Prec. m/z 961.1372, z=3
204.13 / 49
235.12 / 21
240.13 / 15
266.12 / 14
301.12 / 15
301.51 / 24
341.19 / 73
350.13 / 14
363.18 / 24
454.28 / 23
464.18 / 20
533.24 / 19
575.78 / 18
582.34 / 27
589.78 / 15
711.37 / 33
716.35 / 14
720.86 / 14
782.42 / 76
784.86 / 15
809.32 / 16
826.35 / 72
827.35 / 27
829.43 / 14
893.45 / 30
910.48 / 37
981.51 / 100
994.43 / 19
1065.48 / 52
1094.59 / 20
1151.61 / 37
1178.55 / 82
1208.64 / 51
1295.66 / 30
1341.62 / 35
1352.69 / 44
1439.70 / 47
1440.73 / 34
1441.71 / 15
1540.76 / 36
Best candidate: YGENPHQPAALYTSGSGGLAQAEQLHGK, 99%
Chemical formula: C125H189N37O42; Calculated monoisotopic mass: 2880.3791 Da; Precursor mass error: +3.7 ppm; Explained intensity: 88%; Bond coverage: 21 of 27; Organism: Streptomyces peucetius; Measured neutral mass: 2880.390 Da; Residues whose order the peaks leave open: Y1-E3, P5-Q7, P8-A9, G27-K28
Identified fragments: y9 = 981.51 | b11 = 1178.55 | y7 = 782.42 | y3 = 341.19 | b7 = 826.35 | b10 = 1065.48 | y12 = 1208.64 | y2 = 204.13 | y15 = 1439.70 | y14 = 1352.69 | y11 = 1151.61 | y8 = 910.48 | y16 = 1540.76 | b12 = 1341.62 | y6 = 711.37 | y8-NH3 = 893.45 | y13 = 1295.66 | y5 = 582.34 | int. PHQ = 363.18 | y4 = 454.28 | int. PH = 235.12 | b4 = 464.18 | y10 = 1094.59 | b9 = 994.43 | b10^2 = 533.24 | b7-NH3 = 809.32 | int. GEN = 301.12 | b15-H2O^2 = 784.86 | int. PAA = 240.13 | b11^2 = 589.78 | b3 = 350.13 | int. HQ = 266.12

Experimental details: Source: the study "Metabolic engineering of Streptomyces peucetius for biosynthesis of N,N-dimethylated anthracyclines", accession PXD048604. The sample analysed here came from Streptomyces peucetius subsp. caesius. Digestion of the proteins employed trypsin. The mass spectrometer used was Q Exactive HF, with HCD as the fragmentation method.